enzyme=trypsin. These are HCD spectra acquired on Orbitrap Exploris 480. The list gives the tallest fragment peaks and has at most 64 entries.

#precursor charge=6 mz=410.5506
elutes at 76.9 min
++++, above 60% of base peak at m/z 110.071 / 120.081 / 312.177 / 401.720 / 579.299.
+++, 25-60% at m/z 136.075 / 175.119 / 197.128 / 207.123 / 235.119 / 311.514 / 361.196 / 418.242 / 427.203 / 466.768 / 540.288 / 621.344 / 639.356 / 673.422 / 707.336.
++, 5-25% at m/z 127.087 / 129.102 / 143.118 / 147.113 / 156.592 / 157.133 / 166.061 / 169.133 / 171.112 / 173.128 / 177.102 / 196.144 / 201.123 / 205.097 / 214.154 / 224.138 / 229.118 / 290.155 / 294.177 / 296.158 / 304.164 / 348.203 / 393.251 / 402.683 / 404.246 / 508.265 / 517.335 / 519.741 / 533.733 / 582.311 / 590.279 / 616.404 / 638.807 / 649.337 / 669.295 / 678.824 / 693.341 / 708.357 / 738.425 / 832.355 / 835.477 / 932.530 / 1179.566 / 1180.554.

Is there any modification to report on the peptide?
The answer is no.

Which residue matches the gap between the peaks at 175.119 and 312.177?
Observed 137.058, residue mass 137.059, matched to histidine (H).

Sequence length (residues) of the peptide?
It contains 21 residues.

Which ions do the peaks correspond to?
imm. H (110.071); imm. Y (136.075); a2 (143.118); y2++ (156.592); int. PV-CO (169.133); b2 (171.112); y1 (175.119); int. PV (197.128); int. LD-CO (201.123); int. PH-CO (207.123); int. LD (229.118); int. PH (235.119); y8+++ (311.514); y2 (312.177); int. PHL (348.203); int. PPVV (393.251); y7++ (418.242); y3 (427.203); y8++ (466.768); y4 (540.288); int. PHLPH (582.311); b10++ (590.279); y5-H2O (621.344); y5 (639.356); y6 (738.425); y7 (835.477); y8 (932.530)

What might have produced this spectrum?
IGPDRENYPHLPHPPVVLDHR
Confidence in the match: 0.99